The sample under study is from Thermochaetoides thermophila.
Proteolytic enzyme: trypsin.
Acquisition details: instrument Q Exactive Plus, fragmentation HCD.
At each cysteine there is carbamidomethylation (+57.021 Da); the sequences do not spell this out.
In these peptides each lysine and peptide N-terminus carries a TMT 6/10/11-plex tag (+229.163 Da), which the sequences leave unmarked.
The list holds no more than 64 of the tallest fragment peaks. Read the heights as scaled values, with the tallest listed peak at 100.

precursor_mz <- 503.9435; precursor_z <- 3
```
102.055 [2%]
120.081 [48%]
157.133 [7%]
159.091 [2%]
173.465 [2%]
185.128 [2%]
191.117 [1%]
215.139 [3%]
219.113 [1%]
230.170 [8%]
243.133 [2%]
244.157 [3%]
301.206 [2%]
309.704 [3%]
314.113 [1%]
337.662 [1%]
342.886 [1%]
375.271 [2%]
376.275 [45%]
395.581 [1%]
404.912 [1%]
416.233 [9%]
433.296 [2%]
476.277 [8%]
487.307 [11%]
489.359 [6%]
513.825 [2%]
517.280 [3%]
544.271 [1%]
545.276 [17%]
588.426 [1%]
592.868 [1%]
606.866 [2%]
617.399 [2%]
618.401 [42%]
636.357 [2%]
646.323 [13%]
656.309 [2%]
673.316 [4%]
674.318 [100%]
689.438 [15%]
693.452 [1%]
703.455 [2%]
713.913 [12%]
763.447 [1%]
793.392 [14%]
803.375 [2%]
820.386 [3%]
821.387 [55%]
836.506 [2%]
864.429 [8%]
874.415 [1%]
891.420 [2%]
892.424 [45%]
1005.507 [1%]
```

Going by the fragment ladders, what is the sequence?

The precursor at m/z 503.9435 with charge 3+ has a neutral mass of 1508.809 Da.

y series read C-terminus first; origin at water plus a proton (19.018):
y1 376.275: +357.257 = K(+229.16)
y3 618.401: +242.126 = a gap that fits E + L/I (order open)
y4 689.438: +71.037 = A
y5 836.506: +147.068 = F
What is left from the last y ion to MH+: 673.31 = an unassigned stretch

The b series is read from the N-terminus and starts from a proton (1.007):
b1 301.206: +300.199 = A with the terminal +229.16
b2 416.233: +115.027 = D
b3 545.276: +129.043 = E
b4 674.318: +129.042 = E
b5 821.387: +147.069 = F
b6 892.424: +71.037 = A
b7 1005.507: +113.083 = L/I
Delta (MH+ - H2O - last b): 486.30 = a gap that fits E + K(+229.16) (order open)

Joining the ladders at b 1005.507 and y 376.275: 129.04 = E

Spectrum assigned to ADEEFAIEK (calc. 1508.813 Da). Telling L from I takes more than these masses.

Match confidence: firm
Assigned peaks:
imm(E) 102.055
imm(F) 120.081
internal AI-CO 157.133
internal AI 185.128
internal FA-CO 191.117
internal IE-CO 215.139
internal FA 219.113
intact tag 230.170
internal IE 243.133
y2-H2O²⁺ 244.157
b1 301.206
y3²⁺ 309.704
y1 376.275
b2 416.233
y2-H2O 487.307
a3 517.280
b3 545.276
y3 618.401
a4 646.323
b4-H2O 656.309
b4 674.318
y4 689.438
a5 793.392
b5-H2O 803.375
b5 821.387
y5 836.506
a6 864.429
b6-H2O 874.415
b6 892.424
b7 1005.507